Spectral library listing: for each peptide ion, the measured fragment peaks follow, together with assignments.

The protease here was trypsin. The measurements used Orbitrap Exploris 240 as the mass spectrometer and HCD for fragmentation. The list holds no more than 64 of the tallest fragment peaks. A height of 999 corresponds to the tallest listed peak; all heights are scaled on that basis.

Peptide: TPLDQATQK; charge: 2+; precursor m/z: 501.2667
101.0711 | 223 "immonium Q"
102.0550 | 281
110.0713 | 95
120.0810 | 90
129.1023 | 499 "y1-H2O"
130.0863 | 217 "y1-NH3"
136.0757 | 237
141.0661 | 204
143.1179 | 244
147.1128 | 341 "y1"
155.0818 | 79
159.0766 | 232
159.1129 | 172
171.1129 | 450 "a2"
171.1495 | 121
175.1191 | 281
183.1493 | 180
186.1236 | 250
187.0715 | 423
187.1079 | 102
197.1290 | 85
199.1080 | 303 "b2"
201.1241 | 102
211.1445 | 93
214.1189 | 503
215.1393 | 87
216.0980 | 108
217.0818 | 208
232.1407 | 97
245.0781 | 115
258.1443 | 107 "y2-NH3"
261.1556 | 193
275.1718 | 93 "y2"
298.1036 | 83
299.1717 | 128
301.1873 | 100
316.1140 | 286
326.1719 | 73 "internal PLD"
360.2239 | 159
376.2197 | 144 "y3"
383.1938 | 77
394.2432 | 185
444.2468 | 288
447.2570 | 90 "y4"
450.7432 | 999 "y8 2+"
492.2592 | 77 "p-H2O 2+"
492.7630 | 77 "p-H2O 2+ iso1"
494.2360 | 276
495.3051 | 76
558.2880 | 102 "y5-NH3"
575.3149 | 732 "y5"
657.3754 | 113
688.3661 | 226
688.3981 | 199
690.3423 | 702 "y6"
770.4512 | 72
786.2798 | 81
787.2759 | 137
799.4336 | 99
803.4258 | 840 "y7"
816.2676 | 109
817.4427 | 248
900.4771 | 150 "y8"
932.4686 | 80
Estimated probability: 0.99